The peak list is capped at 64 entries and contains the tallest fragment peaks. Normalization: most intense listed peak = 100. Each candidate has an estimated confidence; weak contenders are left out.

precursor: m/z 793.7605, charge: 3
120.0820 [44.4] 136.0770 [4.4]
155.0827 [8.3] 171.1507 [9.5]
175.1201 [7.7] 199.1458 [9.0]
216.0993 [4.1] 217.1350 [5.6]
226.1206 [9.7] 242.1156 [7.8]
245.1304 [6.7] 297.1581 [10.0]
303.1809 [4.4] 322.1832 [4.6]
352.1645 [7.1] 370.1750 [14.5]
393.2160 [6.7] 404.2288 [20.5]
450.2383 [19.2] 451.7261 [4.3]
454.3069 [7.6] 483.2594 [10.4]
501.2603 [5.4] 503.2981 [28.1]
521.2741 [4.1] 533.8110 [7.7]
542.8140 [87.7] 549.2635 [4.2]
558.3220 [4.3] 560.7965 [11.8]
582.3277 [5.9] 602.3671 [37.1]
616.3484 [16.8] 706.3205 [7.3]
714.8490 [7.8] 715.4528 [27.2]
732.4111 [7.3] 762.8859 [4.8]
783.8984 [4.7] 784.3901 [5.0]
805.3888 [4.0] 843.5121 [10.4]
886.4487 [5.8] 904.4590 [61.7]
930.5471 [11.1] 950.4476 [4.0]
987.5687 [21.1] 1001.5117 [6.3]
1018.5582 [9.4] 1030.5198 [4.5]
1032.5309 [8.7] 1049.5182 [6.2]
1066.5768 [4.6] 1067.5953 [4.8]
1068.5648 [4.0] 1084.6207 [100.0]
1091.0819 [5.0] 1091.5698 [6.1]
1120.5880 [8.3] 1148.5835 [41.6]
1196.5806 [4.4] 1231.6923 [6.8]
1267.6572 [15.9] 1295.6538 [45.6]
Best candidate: VVVYRN(deam)GDPFFPGSQLVVTQR
Match confidence: 99%
Runners-up: n/a
Molecular formula: C109H167N29O31; Calculated monoisotopic mass: 2378.2383 Da; Precursor mass error: +9.0 ppm; Intensity explained: 81%; Residues the ladder does not order: V3-N6, G7-D8
Peak annotations: 120.0820 = F immonium; 136.0770 = Y immonium; 155.0827 = internal-PG; 171.1507 = a2; 175.1201 = y1; 199.1458 = b2; 216.0993 = internal-SQ; 217.1350 = internal-PF-28; 242.1156 = internal-PGS; 245.1304 = internal-PF; 303.1809 = y2; 370.1750 = internal-PGSQ; 404.2288 = y3; 483.2594 = internal-PGSQL; 501.2603 = b9^2; 503.2981 = y4; 533.8110 = y10-18^2; 542.8140 = y10^2; 582.3277 = internal-PGSQLV; 602.3671 = y5; 616.3484 = y11^2; 715.4528 = y6; 732.4111 = b6; 843.5121 = y7; 886.4487 = b8-18; 904.4590 = b8; 930.5471 = y8; 987.5687 = y9; 1001.5117 = b9; 1032.5309 = y18-18^2; 1067.5953 = y10-17; 1084.6207 = y10; 1120.5880 = a10; 1148.5835 = b10; 1231.6923 = y11; 1267.6572 = a11; 1295.6538 = b11

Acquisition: Biological source: Homo sapiens. The peptides come from proteins digested with trypsin. Precursor fragmentation: HCD.